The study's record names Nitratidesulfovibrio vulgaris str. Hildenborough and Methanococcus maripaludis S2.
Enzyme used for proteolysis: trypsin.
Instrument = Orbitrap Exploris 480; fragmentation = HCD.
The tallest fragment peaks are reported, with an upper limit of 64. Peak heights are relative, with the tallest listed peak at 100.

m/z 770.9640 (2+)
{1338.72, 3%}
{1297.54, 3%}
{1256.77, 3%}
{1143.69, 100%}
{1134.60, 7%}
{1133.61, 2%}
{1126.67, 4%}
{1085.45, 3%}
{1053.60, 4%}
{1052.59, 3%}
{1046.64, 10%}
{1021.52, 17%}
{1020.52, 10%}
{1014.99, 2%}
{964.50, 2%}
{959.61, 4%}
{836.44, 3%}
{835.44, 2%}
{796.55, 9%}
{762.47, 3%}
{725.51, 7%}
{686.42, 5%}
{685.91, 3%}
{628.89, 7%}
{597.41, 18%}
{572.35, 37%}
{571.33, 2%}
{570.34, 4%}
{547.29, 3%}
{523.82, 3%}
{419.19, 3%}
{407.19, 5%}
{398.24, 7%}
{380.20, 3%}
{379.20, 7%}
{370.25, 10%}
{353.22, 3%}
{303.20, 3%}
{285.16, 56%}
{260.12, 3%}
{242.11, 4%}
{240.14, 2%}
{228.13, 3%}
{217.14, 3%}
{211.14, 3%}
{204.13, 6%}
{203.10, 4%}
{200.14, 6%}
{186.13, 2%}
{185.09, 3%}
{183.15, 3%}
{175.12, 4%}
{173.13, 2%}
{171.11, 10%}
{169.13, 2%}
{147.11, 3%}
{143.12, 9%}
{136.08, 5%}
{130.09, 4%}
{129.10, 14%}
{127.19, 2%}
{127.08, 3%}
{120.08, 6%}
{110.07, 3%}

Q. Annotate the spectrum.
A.
136.08: imm Y
143.12: a2
171.11: b2
175.12: y1
183.15: internal-LP-CO
185.09: internal-PS
200.14: internal-AK
211.14: internal-LP
228.13: internal-LN
285.16: b3
370.25: y3-NH3
398.24: b4
523.82: y9++
547.29: internal-PSYAK
572.35: y10++
597.41: y5
628.89: y11++
685.91: y12++
725.51: y6
796.55: y7
959.61: y8
1046.64: y9
1126.67: y10-NH3
1143.69: y10
1256.77: y11

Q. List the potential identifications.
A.
#1 GLNLPSYAKPIVLR: 0.99
Probable second peptide in the scan: TTGFIGQNMSSIVGK (2+, m/z 770.40): y1 147.11, b2 203.10, y2 204.13, b3 260.12, y3 303.20, b4 407.19, y8 835.44, y10 1020.52, y11 1133.61